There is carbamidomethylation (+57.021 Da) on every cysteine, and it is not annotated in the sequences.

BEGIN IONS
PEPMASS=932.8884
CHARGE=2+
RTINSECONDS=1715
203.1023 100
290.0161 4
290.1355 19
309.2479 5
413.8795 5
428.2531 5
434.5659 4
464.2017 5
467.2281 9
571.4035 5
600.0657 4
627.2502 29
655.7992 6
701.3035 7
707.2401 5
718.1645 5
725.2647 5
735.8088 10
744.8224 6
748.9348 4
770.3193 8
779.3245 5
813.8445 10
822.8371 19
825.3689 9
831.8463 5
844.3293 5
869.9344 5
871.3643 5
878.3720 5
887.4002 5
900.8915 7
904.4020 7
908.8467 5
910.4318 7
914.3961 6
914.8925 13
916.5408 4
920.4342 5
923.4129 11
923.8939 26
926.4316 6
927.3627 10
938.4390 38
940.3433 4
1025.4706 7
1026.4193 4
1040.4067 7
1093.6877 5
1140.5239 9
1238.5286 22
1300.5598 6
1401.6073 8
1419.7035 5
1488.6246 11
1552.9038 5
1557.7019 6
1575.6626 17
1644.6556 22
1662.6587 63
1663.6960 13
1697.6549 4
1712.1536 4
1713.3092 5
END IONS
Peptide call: HESICPTLSDCTSSSPS (prob. 99%)
Molecular formula: C73H117N21O32S2
Theoretical neutral mass: 1863.7615 Da
Share of listed intensity explained: 68%
Order taken from the database: H1-I4, P6-T7, P16-S17
Peak assignments:
mz,ion
203.1023,y2
1662.6587,b15
938.4390,b8
627.2502,b5
923.8939,precursor-H2O++
1238.5286,y12
1644.6556,b15-H2O
822.8371,b15-H2O++
290.1355,y3
1575.6626,b14
1488.6246,b13
735.8088,b13-H2O++
467.2281,b4
825.3689,b7
1140.5239,b10
1401.6073,b12
1025.4706,b9
701.3035,b12++
1040.4067,y10
744.8224,b13++
1300.5598,b11
779.3245,b14-H2O++
831.8463,b15++
871.3643,b16-H2O++
464.2017,y5
725.2647,y7
920.4342,b8-H2O

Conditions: Sample details: run type: standard. The fragmentation method was HCD. Origin: chemical peptide synthesis.